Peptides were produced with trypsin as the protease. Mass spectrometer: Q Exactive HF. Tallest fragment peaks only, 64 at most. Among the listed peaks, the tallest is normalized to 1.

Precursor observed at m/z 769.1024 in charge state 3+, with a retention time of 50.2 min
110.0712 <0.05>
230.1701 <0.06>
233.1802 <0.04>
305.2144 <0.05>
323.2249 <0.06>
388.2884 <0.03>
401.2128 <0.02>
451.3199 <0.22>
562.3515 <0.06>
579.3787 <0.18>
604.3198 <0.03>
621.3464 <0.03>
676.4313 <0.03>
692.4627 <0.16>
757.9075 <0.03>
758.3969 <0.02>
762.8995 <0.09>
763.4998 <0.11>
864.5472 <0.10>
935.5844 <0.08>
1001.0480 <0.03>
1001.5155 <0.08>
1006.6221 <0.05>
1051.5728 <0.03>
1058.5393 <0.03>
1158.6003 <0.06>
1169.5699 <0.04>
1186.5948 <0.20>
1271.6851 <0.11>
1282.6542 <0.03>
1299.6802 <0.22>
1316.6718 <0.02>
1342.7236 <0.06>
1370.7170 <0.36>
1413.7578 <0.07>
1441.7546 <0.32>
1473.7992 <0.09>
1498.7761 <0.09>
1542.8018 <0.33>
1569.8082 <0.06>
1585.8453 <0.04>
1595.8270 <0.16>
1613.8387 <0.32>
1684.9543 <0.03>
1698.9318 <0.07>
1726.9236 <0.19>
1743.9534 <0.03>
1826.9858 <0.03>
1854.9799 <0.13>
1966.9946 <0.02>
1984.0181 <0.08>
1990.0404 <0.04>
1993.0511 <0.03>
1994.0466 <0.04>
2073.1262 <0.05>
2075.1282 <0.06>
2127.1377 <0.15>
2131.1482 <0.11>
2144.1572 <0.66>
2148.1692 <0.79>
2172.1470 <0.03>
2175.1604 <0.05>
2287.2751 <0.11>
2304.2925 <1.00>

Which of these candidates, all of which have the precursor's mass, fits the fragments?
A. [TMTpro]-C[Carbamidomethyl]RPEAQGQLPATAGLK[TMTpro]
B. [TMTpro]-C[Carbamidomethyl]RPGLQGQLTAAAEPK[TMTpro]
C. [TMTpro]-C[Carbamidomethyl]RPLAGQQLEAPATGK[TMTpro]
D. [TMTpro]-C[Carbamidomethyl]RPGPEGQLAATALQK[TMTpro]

Candidate D: [TMTpro]-C[Carbamidomethyl]RPGPEGQLAATALQK[TMTpro]. How many b and y ions does each candidate match? 8 for A, 4 for B, 4 for C and 19 for D.

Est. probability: 99%
Explained peaks:
1370.7170	b10
1542.8018	b12
1441.7546	b11
1613.8387	b13
1299.6802	b9
451.3199	y1
1186.5948	b8
1726.9236	b14
579.3787	y2
692.4627	y3
1595.8270	b13-H2O
1854.9799	b15
763.4998	y4
1271.6851	a9
864.5472	y5
762.8995	b12-H2O(2+)
1001.5155	b6
935.5844	y6
1698.9318	a14
1413.7578	a11
1342.7236	a10
1158.6003	a8
562.3515	y2-NH3
1006.6221	y7
305.2144	tag ion
1169.5699	b8-NH3
1585.8453	a13
621.3464	b2
1058.5393	b7
1826.9858	a15
1282.6542	b9-NH3
604.3198	b2-NH3
1684.9543	y14
758.3969	b4-NH3